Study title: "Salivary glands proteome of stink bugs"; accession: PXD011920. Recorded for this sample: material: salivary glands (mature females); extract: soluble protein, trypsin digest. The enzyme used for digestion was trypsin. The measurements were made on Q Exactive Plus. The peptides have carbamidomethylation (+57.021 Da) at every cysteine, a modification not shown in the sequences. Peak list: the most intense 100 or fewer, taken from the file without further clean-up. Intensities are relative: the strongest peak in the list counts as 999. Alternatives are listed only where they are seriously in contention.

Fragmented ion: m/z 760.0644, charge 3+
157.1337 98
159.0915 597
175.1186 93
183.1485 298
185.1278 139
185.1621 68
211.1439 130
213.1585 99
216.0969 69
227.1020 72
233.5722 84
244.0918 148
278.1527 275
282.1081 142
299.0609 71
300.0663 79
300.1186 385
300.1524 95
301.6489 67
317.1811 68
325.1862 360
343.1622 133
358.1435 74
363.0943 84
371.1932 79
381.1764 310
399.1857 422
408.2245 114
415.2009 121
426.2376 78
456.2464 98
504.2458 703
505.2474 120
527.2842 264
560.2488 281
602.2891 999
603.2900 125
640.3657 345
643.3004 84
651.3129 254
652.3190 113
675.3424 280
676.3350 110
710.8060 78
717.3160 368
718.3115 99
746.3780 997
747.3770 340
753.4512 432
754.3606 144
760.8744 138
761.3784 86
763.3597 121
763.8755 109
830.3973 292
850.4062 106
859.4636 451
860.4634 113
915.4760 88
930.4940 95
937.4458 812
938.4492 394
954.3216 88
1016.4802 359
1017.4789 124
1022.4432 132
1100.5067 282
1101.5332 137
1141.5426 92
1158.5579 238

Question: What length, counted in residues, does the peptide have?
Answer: A total of 20 residues.

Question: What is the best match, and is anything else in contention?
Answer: LADQVLLPLNTYSAQFPEMK (prob. 99%)

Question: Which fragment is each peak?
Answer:
- 937.4458: y8
- 504.2458: y4
- 753.4512: b7
- 938.4492: y8+i
- 325.1862: internal PLN
- 640.3657: b6
- 1100.5067: y9
- 278.1527: y2
- 527.2842: b5
- 651.3129: y5
- 754.3606: y13-H2O(2+)
- 185.1278: b2
- 343.1622: internal DQV
- 763.3597: y13(2+)
- 505.2474: y4+i
- 652.3190: y5+i
- 850.4062: y7
- 456.2464: internal DQVL
- 157.1337: a2
- 300.1524: b3
- 358.1435: internal PEM

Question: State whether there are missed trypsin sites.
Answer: There are none.

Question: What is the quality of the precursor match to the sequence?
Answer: m/z calculated: 760.0644. Resulting error: -0.1 ppm.